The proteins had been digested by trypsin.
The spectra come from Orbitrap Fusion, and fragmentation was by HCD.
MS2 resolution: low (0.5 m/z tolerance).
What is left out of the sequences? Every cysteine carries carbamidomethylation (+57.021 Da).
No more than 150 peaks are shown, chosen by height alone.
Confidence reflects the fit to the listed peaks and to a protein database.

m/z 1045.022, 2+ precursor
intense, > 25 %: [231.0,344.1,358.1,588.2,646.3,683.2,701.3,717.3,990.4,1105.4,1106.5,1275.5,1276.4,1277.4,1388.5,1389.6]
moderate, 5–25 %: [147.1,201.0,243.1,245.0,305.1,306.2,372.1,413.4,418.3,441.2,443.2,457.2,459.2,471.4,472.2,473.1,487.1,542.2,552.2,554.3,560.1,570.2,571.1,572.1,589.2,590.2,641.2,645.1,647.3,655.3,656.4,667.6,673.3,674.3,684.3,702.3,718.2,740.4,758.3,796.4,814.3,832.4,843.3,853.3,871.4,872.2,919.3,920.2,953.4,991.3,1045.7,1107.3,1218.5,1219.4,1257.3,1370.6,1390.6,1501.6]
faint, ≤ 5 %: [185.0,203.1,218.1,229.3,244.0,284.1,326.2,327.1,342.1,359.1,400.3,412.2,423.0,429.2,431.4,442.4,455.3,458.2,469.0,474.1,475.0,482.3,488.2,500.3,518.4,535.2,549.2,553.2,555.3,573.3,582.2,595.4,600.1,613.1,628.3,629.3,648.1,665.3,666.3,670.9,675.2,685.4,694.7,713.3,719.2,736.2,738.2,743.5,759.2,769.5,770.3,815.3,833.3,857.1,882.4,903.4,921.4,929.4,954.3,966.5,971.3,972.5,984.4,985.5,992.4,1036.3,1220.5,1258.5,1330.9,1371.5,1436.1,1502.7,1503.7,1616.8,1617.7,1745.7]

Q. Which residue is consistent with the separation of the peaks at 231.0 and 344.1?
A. Spacing 113.1 -> leucine or isoleucine (L/I), residue mass 113.1.

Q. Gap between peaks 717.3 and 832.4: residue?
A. The peaks are 115.1 apart, matching aspartate (D) with residue mass 115.0.

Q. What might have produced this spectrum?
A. {"TEIEDIIGLDASDAPMISAK": "very high"}

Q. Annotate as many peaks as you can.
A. 147.1 [y1]; 201.0 [y2-NH3]; 203.1 [a2]; 218.1 [y2]; 231.0 [b2]; 305.1 [y3]; 344.1 [b3]; 418.3 [y4]; 473.1 [b4]; 474.1 [b4 isotope]; 549.2 [y5]; 560.1 [a5]; 570.2 [b5-H2O]; 588.2 [b5]; 589.2 [b5 isotope]; 628.3 [y6-H2O]; 646.3 [y6]; 647.3 [y6 isotope]; 673.3 [a6]; 683.2 [b6-H2O]; 684.3 [b6-H2O isotope]; 701.3 [b6]; 702.3 [b6 isotope]; 717.3 [y7]; 718.2 [y7 isotope]; 796.4 [b7-H2O]; 814.3 [b7]; 832.4 [y8]; 833.3 [y8 isotope]; 843.3 [a8]; 853.3 [b8-H2O]; 871.4 [b8]; 919.3 [y9]; 920.2 [y9 isotope]; 966.5 [b9-H2O]; 984.4 [b9]; 990.4 [y10]; 991.3 [y10 isotope]; 1105.4 [y11]; 1106.5 [y11 isotope]; 1218.5 [y12]; 1219.4 [y12 isotope]; 1275.5 [y13]; 1276.4 [y13 isotope]; 1370.6 [y14-H2O]; 1371.5 [y14-H2O isotope]; 1388.5 [y14]; 1389.6 [y14 isotope]; 1501.6 [y15]; 1502.7 [y15 isotope]; 1616.8 [y16]; 1617.7 [y16 isotope]; 1745.7 [y17]